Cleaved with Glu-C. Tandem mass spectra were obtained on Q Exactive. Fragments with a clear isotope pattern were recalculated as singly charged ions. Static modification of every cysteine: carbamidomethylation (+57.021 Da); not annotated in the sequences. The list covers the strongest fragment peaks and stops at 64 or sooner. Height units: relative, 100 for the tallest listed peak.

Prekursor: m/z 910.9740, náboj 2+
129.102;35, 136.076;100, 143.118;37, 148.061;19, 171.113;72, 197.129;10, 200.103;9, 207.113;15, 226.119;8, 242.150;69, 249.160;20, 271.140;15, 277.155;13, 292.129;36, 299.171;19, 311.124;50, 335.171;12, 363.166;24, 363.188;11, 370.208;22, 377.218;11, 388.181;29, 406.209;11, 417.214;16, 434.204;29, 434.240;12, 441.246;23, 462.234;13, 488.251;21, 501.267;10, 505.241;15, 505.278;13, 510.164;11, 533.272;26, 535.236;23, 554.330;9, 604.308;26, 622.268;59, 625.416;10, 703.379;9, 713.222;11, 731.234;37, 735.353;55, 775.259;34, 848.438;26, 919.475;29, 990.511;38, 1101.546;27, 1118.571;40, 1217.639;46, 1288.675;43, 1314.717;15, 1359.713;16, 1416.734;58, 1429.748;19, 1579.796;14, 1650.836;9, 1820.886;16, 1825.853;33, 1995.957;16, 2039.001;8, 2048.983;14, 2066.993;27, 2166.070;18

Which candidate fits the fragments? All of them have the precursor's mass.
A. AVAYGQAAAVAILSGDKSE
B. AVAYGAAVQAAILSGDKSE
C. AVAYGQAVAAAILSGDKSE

Choice B (AVAYGAAVQAAILSGDKSE). Number of matched b and y ions: 14 for A, 21 for B and 15 for C.

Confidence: secure, 99%
Matched peaks: 136.08 -> imm(Y), 143.12 -> a2, 148.06 -> y1, 171.11 -> b2, 200.10 -> int. QA, 242.15 -> b3, 271.14 -> int. QAA, 292.13 -> int. AYG, 299.17 -> int. AVQ, 363.17 -> int. AYGA, 363.19 -> y3, 370.21 -> int. AAVQ, 388.18 -> int. SGDK, 434.24 -> a5, 462.23 -> b5, 505.28 -> a6, 533.27 -> b6, 535.24 -> y5, 604.31 -> b7, 622.27 -> y6, 703.38 -> b8, 735.35 -> y7, 848.44 -> y8, 919.48 -> y9, 990.51 -> y10, 1101.55 -> y11-NH3, 1118.57 -> y11, 1217.64 -> y12, 1288.68 -> y13, 1359.71 -> y14, 1416.73 -> y15, 1579.80 -> y16, 1650.84 -> y17